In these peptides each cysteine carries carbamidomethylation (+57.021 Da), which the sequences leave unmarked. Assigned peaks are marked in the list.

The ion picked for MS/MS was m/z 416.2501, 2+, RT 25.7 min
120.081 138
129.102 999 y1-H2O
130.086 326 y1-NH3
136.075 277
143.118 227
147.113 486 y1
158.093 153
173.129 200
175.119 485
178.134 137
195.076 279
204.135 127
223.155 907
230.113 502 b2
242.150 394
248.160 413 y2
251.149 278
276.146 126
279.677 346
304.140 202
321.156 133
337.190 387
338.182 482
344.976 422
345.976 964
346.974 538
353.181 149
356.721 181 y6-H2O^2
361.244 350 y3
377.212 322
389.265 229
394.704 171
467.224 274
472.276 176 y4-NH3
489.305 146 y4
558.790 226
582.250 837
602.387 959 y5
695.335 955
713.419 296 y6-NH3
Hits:
  TQLQLTK (secure)
Molecular formula: C36H66N10O12; Theoretical neutral mass: 830.4862 Da; Precursor mass error: -0.6 ppm; Neutral mass: 830.486 Da; Residues whose order the peaks leave open: T1-Q2

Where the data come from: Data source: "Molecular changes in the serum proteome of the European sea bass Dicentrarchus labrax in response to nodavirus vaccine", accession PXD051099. Sample: Dicentrarchus labrax. Sample details: material: blood serum. Digested with trypsin. Measured on Orbitrap Exploris 480.